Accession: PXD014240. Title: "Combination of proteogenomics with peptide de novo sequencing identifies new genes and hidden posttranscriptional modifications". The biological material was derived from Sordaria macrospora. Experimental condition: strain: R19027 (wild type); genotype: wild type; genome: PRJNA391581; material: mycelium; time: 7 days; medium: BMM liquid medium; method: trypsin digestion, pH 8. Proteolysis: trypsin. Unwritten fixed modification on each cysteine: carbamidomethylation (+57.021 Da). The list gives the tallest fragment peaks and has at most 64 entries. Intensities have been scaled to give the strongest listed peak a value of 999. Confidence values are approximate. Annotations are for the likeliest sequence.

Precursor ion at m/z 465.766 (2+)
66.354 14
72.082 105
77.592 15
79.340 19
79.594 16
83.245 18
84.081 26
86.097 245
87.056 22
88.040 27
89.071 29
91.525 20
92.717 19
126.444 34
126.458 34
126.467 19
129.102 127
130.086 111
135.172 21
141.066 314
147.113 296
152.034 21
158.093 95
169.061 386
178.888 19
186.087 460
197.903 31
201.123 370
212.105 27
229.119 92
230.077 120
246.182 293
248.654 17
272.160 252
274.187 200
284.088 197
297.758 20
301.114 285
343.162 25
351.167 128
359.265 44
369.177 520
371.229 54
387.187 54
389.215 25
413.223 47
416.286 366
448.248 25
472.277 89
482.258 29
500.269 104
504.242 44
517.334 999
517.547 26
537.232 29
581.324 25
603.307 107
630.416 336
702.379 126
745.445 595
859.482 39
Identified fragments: immonium V 72.082, immonium K-NH3 84.081, immonium L/I 86.097, immonium N 87.056, immonium D 88.040, y1-H2O 129.102, y1-NH3 130.086, y1 147.113, a2 158.093, b2-NH3 169.061, b2 186.087, internal-ND 230.077, y2 246.182, internal-LTG 272.160, b3-NH3 284.088, b3 301.114, internal-NDL 343.162, y3 359.265, internal-TGLV 371.229, internal-DLTG 387.187, y4 416.286, y5 517.334, y6 630.416, y7 745.445, y8 859.482
Proposed peptides: {"ANDLTGLVK": "firm"}
Modifications: none | Theoretical neutral mass: 929.5182 Da | Explained intensity: 67% | Backbone bonds with an ion: 8 of 8 | Protein: Tetratricopeptide SHNi-TPR domain-containing protein (SMACR_07816, A0A8S8ZRA2) | Observed mass: 929.517 Da
Looks chimeric with: DIVVDDVR (2+), giving b2 229.119, y2 274.187, y3 389.215, y4 504.242, y5 603.307, y6 702.379